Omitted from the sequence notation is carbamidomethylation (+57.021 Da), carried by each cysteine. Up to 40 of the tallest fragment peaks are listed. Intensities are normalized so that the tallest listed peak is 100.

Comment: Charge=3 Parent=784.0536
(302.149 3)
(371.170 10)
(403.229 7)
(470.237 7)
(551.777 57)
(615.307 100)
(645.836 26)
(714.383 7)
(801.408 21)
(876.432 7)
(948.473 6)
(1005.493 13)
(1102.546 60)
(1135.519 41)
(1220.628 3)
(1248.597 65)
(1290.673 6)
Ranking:
#1 KGFVQCGVSDGLPGFSVPDAQGK | probable, 90%
Modified residues: only the fixed ones | Elemental formula: C103H160N28O33S | Precursor error: -1.4 ppm | Intensity explained: 87% | Organism: Pseudomonas putida | Observed mass: 2349.139 Da
Annotation: 403.23 y4 | 615.31 y6 | 801.41 y8 | 948.47 y9 | 1005.49 y10 | 1102.55 y11 | 551.78 y11^2+ | 876.43 b8 | 1135.52 b11 | 1248.60 b12 | 302.15 int. PGF

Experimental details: The sample comes from Pseudomonas putida KT2440. Digest: trypsin. Analysis was carried out on LTQ Orbitrap XL.